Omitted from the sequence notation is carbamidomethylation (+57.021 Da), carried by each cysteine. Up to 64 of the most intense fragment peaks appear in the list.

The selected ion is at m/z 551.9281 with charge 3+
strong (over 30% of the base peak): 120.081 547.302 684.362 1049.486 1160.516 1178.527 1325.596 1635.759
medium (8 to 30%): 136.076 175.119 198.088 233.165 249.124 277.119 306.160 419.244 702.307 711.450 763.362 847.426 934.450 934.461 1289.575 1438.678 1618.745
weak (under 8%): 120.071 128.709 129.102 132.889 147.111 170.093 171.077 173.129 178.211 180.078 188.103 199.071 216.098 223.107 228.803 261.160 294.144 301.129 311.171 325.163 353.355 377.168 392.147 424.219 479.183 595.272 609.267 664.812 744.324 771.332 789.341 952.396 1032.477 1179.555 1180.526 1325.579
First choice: QSLFEDSYHQIMR (confident, 99%)
Modifications: none; Monoisotopic mass: 1652.7617 Da; Intensity explained: 76%; Bond coverage: 12 of 12; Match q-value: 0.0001; Observed mass: 1652.762 Da; Residues the ladder does not order: none
Ion assignments: imm F = 120.08; imm Y = 136.08; y1 = 175.12; a2 = 188.10; b2-H2O = 198.09; b2-NH3 = 199.07; b2 = 216.10; internal LF-CO = 233.17; internal FE-CO = 249.12; internal LF = 261.16; internal FE = 277.12; internal YH = 301.13; y2 = 306.16; b3-H2O = 311.17; internal FED = 392.15; y3 = 419.24; y6 2+ = 424.22; y4 = 547.30; b10-H2O 2+ = 609.27; y5 = 684.36; b6-H2O = 702.31; y12 2+ = 763.36; b7-H2O = 789.34; y6 = 847.43; y7 = 934.46; y8 = 1049.49; y9-H2O = 1160.52; y9 = 1178.53; y10 = 1325.60; y11 = 1438.68

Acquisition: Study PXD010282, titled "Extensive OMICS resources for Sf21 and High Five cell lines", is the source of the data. Organisms in this study: Spodoptera frugiperda and Trichoplusia ni. Proteins were proteolysed with trypsin. Multiply charged fragments may be listed at their singly charged m/z, since the data were charge-deconvoluted.